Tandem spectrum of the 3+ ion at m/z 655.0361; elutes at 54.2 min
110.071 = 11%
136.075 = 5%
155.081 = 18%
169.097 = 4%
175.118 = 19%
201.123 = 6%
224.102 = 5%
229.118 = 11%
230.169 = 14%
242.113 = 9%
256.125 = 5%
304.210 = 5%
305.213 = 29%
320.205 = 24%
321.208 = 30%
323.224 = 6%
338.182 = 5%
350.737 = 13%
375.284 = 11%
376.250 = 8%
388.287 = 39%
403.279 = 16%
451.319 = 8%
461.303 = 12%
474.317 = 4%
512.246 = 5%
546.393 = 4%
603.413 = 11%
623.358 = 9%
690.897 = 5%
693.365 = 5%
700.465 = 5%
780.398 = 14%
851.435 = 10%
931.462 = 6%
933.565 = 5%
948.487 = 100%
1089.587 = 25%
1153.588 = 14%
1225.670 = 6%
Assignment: IDSPGLK[+304.2071]PASQQVYR (confidence 0.99)
Mods: a TMTpro tag on K7 | Calculated monoisotopic mass: 1962.0859 Da | Intensity explained: 46% | Bonds covered: 8 of 14 | From protein: Zona occludens protein 1 (Tjp1, B9EHJ3) | Location: 910-924 | Taxon: Mus musculus | Observed mass: 1962.086 Da | Residues the ladder does not order: I1-D2, S3-L6, Q11-V13
Labelled peaks:
948.487	y8
305.213	cleaved tag
175.118	y1
780.398	y6
229.118	b2
603.413	internal-GLK[+304.2071]
851.435	y7
242.113	internal-SPG
931.462	y8-NH3
201.123	a2
224.102	internal-SPG-H2O
690.897	y9^2+
512.246	internal-PASQQ
136.075	imm Y
693.365	y5
700.465	internal-PGLK[+304.2071]
338.182	y2

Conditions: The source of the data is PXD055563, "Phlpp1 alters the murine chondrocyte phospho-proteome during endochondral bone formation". In terms of species, the sample is from Mus musculus. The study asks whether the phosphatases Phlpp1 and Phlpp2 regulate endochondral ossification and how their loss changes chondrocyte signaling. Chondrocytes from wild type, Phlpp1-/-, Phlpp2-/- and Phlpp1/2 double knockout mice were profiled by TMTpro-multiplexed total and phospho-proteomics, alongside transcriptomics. Experimental condition: material: chondrocytes; extract: total protein (unenriched); fraction: 12. Enzyme used for proteolysis: trypsin. MS instrument: Orbitrap Fusion Lumos.